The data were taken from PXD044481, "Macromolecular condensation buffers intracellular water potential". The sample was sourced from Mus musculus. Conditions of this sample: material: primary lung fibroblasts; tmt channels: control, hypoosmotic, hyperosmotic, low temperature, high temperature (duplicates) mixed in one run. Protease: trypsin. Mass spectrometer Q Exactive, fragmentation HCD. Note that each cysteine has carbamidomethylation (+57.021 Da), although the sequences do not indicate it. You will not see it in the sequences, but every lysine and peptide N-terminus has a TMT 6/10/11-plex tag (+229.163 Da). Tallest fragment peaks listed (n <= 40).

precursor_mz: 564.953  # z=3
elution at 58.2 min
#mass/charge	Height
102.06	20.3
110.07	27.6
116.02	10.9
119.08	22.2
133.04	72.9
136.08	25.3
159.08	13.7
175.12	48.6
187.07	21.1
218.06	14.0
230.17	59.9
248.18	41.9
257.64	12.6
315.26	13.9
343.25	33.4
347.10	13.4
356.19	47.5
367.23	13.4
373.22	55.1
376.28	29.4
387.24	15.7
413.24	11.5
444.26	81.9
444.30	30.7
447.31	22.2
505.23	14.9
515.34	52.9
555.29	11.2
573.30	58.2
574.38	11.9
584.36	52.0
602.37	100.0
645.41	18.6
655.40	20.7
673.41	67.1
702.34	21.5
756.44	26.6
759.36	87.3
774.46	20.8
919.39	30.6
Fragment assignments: 602.37 is b4, 759.36 is y7, 444.26 is y4, 133.04 is C(cam) immonium, 673.41 is b5, 230.17 is intact tag, 573.30 is y5, 373.22 is y3, 515.34 is b3, 584.36 is b4-H2O, 175.12 is y1, 356.19 is y3-NH3, 343.25 is b1, 444.30 is b2, 919.39 is y8, 756.44 is b6-H2O, 702.34 is y6, 187.07 is internal GE, 774.46 is b6, 655.40 is b5-H2O, 102.06 is E immonium, 645.41 is a5, 218.06 is internal CG, 315.26 is a1, 159.08 is internal AS, 347.10 is internal CGE, 574.38 is a4, 555.29 is y5-H2O
Putative peptide: ITASATCGEEAPTR
Certainty: 0.99
Monoisotopic mass: 1691.8351 Da; Intensity explained: 82%; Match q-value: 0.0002; Protein match: Laminin subunit alpha-5 (Lama5, Q61001)